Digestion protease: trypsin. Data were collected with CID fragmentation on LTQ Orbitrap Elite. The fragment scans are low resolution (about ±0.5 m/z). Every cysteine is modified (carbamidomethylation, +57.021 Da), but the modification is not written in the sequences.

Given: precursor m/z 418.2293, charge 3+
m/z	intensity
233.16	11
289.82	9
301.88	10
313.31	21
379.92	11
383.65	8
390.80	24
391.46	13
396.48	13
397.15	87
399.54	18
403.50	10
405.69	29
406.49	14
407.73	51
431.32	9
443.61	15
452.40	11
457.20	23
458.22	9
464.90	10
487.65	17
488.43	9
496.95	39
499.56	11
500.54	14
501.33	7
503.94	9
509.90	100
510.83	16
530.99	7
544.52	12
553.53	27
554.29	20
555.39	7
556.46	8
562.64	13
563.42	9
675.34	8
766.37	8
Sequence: FLLLPDM[+15.9949]M[+15.9949]IK [45%] / FLREEM[+15.9949]GVKK [15%]
Another sequence also explains some of the peaks.
Annotation (first sequence): 407.73 [y_3] | 487.65 [b_4] | 496.95 [y_8^2] | 553.53 [y_9^2] | 766.37 [y_6]